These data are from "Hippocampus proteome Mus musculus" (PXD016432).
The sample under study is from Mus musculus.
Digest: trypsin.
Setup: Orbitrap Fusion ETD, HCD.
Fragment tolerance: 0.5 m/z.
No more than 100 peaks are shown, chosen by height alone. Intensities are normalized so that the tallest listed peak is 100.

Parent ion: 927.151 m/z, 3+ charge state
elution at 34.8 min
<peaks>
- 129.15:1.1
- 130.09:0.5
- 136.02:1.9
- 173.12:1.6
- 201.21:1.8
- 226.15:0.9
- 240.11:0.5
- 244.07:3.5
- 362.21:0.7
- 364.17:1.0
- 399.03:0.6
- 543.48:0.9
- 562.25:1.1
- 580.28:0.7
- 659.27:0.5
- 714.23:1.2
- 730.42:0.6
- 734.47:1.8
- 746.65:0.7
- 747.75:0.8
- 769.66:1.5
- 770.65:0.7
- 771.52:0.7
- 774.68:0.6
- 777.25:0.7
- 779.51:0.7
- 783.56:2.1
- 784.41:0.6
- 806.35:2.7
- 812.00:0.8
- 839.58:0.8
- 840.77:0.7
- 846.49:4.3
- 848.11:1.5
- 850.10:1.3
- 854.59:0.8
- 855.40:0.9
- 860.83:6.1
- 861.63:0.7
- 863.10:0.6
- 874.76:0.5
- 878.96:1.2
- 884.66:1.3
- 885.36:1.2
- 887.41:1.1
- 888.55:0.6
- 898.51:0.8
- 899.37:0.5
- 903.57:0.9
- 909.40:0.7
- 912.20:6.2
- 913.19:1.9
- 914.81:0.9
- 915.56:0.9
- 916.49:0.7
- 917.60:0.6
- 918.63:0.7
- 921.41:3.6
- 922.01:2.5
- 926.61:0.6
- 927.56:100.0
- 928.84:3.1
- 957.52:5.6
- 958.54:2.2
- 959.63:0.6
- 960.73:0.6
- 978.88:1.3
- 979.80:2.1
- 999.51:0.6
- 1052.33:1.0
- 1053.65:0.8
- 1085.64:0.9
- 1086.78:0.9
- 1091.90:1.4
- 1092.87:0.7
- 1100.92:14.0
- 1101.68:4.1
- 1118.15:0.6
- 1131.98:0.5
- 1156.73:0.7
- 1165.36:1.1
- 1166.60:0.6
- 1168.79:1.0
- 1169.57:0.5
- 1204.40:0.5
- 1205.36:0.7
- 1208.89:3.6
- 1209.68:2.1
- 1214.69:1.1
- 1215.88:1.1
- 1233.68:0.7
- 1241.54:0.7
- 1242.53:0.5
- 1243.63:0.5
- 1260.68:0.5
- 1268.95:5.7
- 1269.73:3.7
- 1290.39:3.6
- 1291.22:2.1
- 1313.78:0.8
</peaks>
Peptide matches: {"SLYSEPFKEC[Carbamidomethyl]PKVEKPSVQSSKPK": 0.99}
Mods: carbamidomethylation on C10
Calculated mass: 2778.4262 Da
Share of listed intensity explained: 30%
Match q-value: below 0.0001
Source protein: Microtubule-associated protein 6 (Map6, Q7TSJ2)
Position in protein: 491-514
Species: Mus musculus
Ions assigned: 1100.92 y19^2; 912.20 b15^2; 1268.95 b22^2; 957.52 y9; 846.49 b22^3; 1290.39 y22^2; 921.41 precursor-H2O^3; 1208.89 y21^2; 244.07 y2; 958.54 y9 13C; 783.56 b13^2; 136.02 immonium Y; 201.21 b2; 173.12 a2; 848.11 b14^2; 850.10 y15^2; 978.88 y17^2; 1214.69 y11; 562.25 b5-H2O; 1165.36 y20^2; 1215.88 y11 13C; 129.15 y1-H2O; 1052.33 y18^2; 364.17 b3; 1085.64 y10; 1313.78 y12; 1241.54 b10; 580.28 b5; 960.73 b16^2; 1242.53 b10 13C